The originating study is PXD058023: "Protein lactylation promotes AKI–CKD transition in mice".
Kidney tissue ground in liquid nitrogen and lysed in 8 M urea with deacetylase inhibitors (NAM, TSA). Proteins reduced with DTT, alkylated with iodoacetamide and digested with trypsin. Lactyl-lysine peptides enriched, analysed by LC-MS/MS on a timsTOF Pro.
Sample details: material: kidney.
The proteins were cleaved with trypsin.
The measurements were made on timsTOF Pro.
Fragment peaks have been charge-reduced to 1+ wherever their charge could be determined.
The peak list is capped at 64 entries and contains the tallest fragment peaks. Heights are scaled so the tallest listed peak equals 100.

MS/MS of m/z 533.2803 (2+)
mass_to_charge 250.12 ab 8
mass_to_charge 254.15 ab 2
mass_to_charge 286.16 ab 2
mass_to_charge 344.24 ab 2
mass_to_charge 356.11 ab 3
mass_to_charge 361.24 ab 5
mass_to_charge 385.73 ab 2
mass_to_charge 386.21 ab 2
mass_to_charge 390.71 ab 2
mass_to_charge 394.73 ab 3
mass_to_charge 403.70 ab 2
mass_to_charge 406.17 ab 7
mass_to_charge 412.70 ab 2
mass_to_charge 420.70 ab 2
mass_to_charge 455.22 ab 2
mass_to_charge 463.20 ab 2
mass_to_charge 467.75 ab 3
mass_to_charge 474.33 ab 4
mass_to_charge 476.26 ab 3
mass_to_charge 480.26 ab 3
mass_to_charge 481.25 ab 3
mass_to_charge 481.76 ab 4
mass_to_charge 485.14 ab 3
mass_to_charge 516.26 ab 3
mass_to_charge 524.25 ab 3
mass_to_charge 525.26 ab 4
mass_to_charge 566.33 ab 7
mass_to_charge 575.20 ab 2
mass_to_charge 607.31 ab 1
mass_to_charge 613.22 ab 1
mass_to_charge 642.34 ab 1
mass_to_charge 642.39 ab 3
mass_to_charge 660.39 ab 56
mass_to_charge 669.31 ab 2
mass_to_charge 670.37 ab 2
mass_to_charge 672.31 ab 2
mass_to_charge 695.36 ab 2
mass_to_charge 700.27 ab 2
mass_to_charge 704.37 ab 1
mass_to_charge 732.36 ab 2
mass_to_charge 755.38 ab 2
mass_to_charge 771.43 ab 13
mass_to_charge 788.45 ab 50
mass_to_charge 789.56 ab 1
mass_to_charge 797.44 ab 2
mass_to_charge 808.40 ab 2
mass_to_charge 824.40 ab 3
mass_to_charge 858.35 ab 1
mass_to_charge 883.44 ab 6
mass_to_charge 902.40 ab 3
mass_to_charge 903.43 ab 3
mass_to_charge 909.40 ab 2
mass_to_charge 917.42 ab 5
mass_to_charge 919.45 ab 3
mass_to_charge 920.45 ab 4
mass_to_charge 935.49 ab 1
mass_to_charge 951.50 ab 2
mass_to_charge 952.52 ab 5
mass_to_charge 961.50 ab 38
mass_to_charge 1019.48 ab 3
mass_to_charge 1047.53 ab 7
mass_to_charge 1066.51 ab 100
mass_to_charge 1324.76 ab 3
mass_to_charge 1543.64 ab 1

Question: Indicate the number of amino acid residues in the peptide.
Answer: It contains 8 residues.

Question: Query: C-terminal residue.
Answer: K = lysine.

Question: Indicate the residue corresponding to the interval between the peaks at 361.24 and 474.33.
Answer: Observed difference: 113.09. Matching residue: leucine or isoleucine (L/I). Residue mass: 113.08.

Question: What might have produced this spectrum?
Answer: NYQGELK(hib)K
Est. probability: 85%
Next best: n/a

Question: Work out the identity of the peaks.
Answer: 361.24 y2 +K(hib)K | 474.33 y3 +L | 660.39 y5 +GE | 788.45 y6 +Q | 394.73 y6^2+ | 476.26 y7^2+ +Y | 406.17 b3 +NYQ | 463.20 b4 +G | 919.45 b7 +ELK(hib) | 642.39 y5-H2O | 771.43 y6-NH3 | 385.73 y6-H2O^2+ | 386.21 y6-NH3^2+ | 575.20 b5-NH3 | 250.12 a2

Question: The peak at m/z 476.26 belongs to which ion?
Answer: m/z 476.26 is y7^2+: the last 7 residues (YQGELKK), charge 2+.

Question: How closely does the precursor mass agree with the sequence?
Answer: The calculated value is m/z 533.2824, and the resulting error is -3.9 ppm.

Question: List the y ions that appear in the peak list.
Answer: y2, y3, y5, y6 and y7.

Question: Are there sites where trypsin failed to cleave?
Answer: Zero missed sites.